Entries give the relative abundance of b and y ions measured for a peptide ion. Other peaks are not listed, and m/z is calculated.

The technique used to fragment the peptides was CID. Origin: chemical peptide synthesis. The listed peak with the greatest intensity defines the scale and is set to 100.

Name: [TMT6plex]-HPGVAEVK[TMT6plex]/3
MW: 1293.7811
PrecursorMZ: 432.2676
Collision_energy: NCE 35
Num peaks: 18
238.18 1 y2(2+)
261.16 10 b3(2+)
310.69 35 b4(2+)
338.22 3 y4(2+)
346.21 47 b5(2+)
367.23 36 b1
376.28 49 y1
410.73 100 b6(2+)
416.26 10 y6(2+)
460.26 24 b7(2+)
464.28 29 b2
475.34 42 y2
521.30 5 b3
604.39 25 y3
620.37 10 b4
675.42 14 y4
691.41 4 b5
820.45 2 b6

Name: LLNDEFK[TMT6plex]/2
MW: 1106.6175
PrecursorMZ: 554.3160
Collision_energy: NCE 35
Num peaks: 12
227.18 10 b2
341.22 8 b3
376.28 67 y1
441.23 30 y5(2+)
456.25 17 b4
497.77 8 y6(2+)
523.34 100 y2
585.29 20 b5
652.39 30 y3
732.36 20 b6
767.41 22 y4
881.46 38 y5

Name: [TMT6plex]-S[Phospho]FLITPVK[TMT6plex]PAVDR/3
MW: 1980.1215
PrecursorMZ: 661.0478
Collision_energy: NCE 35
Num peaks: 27
230.63 22 y4(2+)
290.15 2 y2
389.21 1 y3
397.17 16 b1
457.78 7 y6(2+)
460.25 3 y4
507.32 3 y7(2+)
544.24 5 b2
555.85 100 y8(2+)
557.30 42 y5
606.37 33 y9(2+)
662.91 4 y10(2+)
712.92 36 b8(2+)
719.45 15 y11(2+)
761.45 1 b9(2+)
770.41 24 b4
792.99 91 y12(2+)
796.96 5 b10(2+)
846.50 11 b11(2+)
871.45 4 b5
904.01 78 b12(2+)
914.56 11 y6
1013.63 2 y7
1067.57 2 b7
1110.68 16 y8
1211.73 4 y9
1324.81 1 y10

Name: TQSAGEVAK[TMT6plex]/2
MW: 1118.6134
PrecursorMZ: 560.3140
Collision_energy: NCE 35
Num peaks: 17
230.11 16 b2
317.15 7 b3
366.73 1 y5(2+)
376.28 55 y1
388.18 7 b4
402.24 2 y6(2+)
445.20 13 b5
445.76 7 y7(2+)
447.31 100 y2
509.79 5 y8(2+)
574.25 10 b6
673.32 36 b7
675.42 16 y4
732.45 47 y5
744.35 18 b8
803.48 19 y6
890.51 59 y7

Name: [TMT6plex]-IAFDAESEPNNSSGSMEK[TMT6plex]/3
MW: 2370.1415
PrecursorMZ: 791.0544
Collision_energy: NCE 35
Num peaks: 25
343.25 2 b1
376.28 15 y1
477.74 2 y7(2+)
505.32 23 y2
534.76 1 y8(2+)
561.36 3 b3
636.36 11 y3
640.31 100 y10(2+)
676.39 9 b4
704.83 10 y11(2+)
723.39 7 y4
747.42 7 b5
748.35 15 y12(2+)
780.41 17 y5
867.44 14 y6
876.47 17 b6
905.90 2 y15(2+)
954.48 6 y7
963.50 6 b7
1014.95 2 y17(2+)
1068.52 2 y8
1092.54 82 b8
1279.61 8 y10
1303.64 2 b10
1417.68 2 b11

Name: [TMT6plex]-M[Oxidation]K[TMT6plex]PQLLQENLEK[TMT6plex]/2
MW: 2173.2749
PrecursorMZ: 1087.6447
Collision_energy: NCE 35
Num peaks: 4
376.28 25 y1
732.45 25 y4
900.01 50 b11(2+)
1440.83 100 y10

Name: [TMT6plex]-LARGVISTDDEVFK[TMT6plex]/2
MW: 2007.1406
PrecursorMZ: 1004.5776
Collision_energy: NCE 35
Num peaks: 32
343.25 2 b1
376.28 18 y1
414.29 2 b2
523.34 23 y2
570.39 8 b3
571.84 6 b9(2+)
622.41 18 y3
627.41 2 b4
629.35 6 b10(2+)
693.87 8 b11(2+)
726.48 4 b5
743.41 6 b12(2+)
751.46 87 y4
797.94 2 y12(2+)
816.94 5 b13(2+)
833.45 5 y13(2+)
839.57 10 b6
866.48 82 y5
926.60 15 b7
981.51 14 y6
1027.65 3 b8
1082.56 3 y7
1142.67 78 b9
1169.59 14 y8
1257.70 100 b10
1282.67 10 y9
1381.74 2 y10
1386.74 23 b11
1438.76 17 y11
1485.81 16 b12
1632.88 23 b13
1665.90 3 y13

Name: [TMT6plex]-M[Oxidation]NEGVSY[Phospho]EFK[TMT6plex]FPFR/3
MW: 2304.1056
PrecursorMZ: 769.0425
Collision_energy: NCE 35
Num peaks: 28
322.19 4 y2
377.21 19 b1
419.24 41 y3
462.29 18 y5(2+)
491.25 11 b2
535.82 58 y6(2+)
566.31 40 y4
600.34 7 y7(2+)
620.29 23 b3
677.31 18 b4
721.86 100 y8(2+)
776.38 10 b5
814.91 10 y10(2+)
843.42 72 y11(2+)
863.41 14 b6
870.41 53 b10(2+)
907.94 6 y12(2+)
923.57 8 y5
943.94 28 b11(2+)
964.96 20 y13(2+)
992.47 12 b12(2+)
1066.00 28 b13(2+)
1070.63 5 y6
1106.44 3 b7
1199.68 3 y7
1235.49 10 b8
1382.55 12 b9
1529.74 2 y9